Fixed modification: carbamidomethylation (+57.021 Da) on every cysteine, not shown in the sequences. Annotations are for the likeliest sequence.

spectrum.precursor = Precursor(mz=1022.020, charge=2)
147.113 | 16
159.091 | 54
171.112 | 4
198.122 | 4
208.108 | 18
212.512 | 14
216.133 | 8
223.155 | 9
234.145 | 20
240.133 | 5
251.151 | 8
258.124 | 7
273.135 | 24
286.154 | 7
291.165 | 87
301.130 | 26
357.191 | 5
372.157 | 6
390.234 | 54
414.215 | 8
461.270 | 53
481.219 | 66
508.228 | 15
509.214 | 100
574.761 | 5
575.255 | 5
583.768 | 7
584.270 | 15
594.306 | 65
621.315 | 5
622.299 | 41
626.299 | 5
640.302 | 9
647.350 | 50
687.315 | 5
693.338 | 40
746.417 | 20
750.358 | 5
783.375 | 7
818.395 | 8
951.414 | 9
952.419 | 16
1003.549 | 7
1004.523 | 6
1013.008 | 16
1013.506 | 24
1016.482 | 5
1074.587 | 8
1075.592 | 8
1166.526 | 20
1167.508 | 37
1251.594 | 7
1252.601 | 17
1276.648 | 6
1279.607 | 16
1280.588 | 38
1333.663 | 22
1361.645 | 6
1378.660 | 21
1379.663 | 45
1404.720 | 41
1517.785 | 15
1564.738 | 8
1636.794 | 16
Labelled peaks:
y1	147.113
y2	234.145
y3	291.165
y4	390.234
y5	461.270
y6	647.350
y7	746.417
y10	1003.549
y11	1074.587
y13	1276.648
y14	1333.663
y15	1404.720
y16	1517.785
y2-H2O	216.133
b2-H2O	208.108
b3-NH3	372.157
b4-H2O	508.228
b4-NH3	509.214
b5-H2O	621.315
b5-NH3	622.299
b6-NH3	693.338
b7-NH3	750.358
b9-H2O	951.414
b9-NH3	952.419
b12-H2O	1166.526
b12-NH3	1167.508
b12-H2O++	583.768
b13-H2O	1279.607
b13-NH3	1280.588
b13-H2O++	640.302
b14-H2O	1378.660
b14-NH3	1379.663
b15-H2O	1564.738
b15-NH3++	783.375
b16-NH3	1636.794
b16-H2O++	818.395
a2	198.122
parent-H2O++	1013.008
parent-NH3++	1013.506
internal GI	171.112
internal HI-CO	223.155
internal HI	251.151
internal WA	258.124
internal YH-CO	273.135
internal VW	286.154
internal YH	301.130
internal VWA	357.191
internal YHI	414.215
immonium W	159.091
y11 isotope	1075.592
Plausible peptides:
- QPYHIAGSDASGIVWAVGSK [near certain]
Modifications: none | Molecular formula: C92H139N25O28 | Backbone bonds with an ion: 13 of 19 | From protein: Crotonyl-CoA carboxylase/reductase (SAMN04488557_0099, A0A1I7MTN1) | Location: 103-122

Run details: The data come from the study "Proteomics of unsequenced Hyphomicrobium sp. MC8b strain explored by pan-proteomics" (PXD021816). Source species: Hyphomicrobium sp. MC8b. Recorded for this sample: strain: MC8b; material: cells; medium: mineral minimal medium; time: exponential phase; genome: PRJEB40967. Proteolysis was carried out with trypsin. The instrument in this experiment was Q Exactive HF.